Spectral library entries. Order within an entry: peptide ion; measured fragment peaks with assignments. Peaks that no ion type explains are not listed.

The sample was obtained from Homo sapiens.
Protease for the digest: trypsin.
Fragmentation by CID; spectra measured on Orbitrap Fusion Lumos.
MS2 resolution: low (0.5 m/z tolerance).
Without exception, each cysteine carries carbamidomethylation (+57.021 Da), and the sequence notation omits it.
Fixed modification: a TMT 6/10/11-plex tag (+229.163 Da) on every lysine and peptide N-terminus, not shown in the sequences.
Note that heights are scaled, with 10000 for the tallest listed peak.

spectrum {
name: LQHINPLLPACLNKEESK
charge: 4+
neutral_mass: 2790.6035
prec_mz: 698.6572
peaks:
mass=817.62;height=10000 = y10^2
mass=523.46;height=2781 = b7^2
mass=874.24;height=1965 = y11^2
mass=579.80;height=1826 = b8^2
mass=418.47;height=1638 = b5^2
mass=545.49;height=1425 = y10^3
mass=979.02;height=1138 = y13^2
mass=580.43;height=952 = a3
mass=653.20;height=842 = y13^3 or y7^2
mass=1036.30;height=805 = y14^2 or b14^2
mass=835.53;height=611 = b5
mass=466.99;height=596 = b6^2
mass=608.42;height=552 = b3
mass=1158.80;height=373 = b8
mass=733.55;height=329 = y8^2
mass=596.93;height=268 = y6^2
mass=836.55;height=250 = b5 13C
mass=583.26;height=237 = y11^3
mass=609.37;height=230 = b3 13C
mass=304.89;height=226 = b3^2
mass=471.37;height=204 = b2
mass=1159.72;height=201 = b8 13C
mass=592.38;height=118 = y3
mass=463.33;height=104 = y2
}
Conf.: 99%